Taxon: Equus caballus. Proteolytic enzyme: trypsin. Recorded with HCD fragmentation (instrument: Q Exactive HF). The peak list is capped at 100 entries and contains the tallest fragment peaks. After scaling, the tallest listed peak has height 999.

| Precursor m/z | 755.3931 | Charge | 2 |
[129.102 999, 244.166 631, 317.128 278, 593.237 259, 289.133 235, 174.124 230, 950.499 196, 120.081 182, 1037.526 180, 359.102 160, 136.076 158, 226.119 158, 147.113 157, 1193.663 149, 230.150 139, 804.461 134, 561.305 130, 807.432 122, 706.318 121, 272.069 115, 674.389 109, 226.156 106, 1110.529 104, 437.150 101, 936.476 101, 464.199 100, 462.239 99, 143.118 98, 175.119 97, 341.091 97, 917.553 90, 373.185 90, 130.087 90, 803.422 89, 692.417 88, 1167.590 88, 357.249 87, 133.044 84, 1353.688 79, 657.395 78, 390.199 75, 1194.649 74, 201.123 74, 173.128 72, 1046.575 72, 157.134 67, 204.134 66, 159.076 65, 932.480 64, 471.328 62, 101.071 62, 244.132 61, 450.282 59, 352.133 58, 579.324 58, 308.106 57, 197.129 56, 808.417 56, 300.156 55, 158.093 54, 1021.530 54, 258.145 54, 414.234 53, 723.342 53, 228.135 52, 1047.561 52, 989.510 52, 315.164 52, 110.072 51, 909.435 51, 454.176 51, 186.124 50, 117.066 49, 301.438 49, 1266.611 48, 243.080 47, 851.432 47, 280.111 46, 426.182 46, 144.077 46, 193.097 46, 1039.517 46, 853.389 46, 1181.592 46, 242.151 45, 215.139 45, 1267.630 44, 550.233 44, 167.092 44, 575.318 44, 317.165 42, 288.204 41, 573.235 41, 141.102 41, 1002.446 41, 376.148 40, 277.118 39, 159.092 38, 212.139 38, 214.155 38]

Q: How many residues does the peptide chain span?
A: 12 residues.

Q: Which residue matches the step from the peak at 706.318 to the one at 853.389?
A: The gap comes to 147.071. The residue that fits is phenylalanine (F), residue mass 147.068.

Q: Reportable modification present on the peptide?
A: Yes, record carbamidomethylation on the N-terminus and carbamidomethylation on C2.

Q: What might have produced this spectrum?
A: [Carbamidomethyl]-VC[Carbamidomethyl]FELFADKVPK
Match confidence: 0.90

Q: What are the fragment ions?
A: 120.081 = immonium F, 129.102 = a1, 130.087 = y1-NH3, 133.044 = immonium C(cam), 147.113 = y1, 226.156 = y2-H2O, 244.166 = y2, 289.133 = a2, 315.164 = internal-ADK, 317.128 = b2, 390.199 = internal-FEL, 414.234 = internal-ADKV, 437.150 = internal-C[Carbamidomethyl]FE, 464.199 = b3, 471.328 = y4, 550.233 = internal-C[Carbamidomethyl]FEL, 593.237 = b4, 657.395 = y6, 706.318 = b5, 804.461 = y7, 853.389 = b6, 917.553 = y8, 1046.575 = y9, 1193.663 = y10, 1266.611 = b10, 1353.688 = y11

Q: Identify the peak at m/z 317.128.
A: It is b2 at m/z 317.128: the first 2 residues (VC), charge 1+.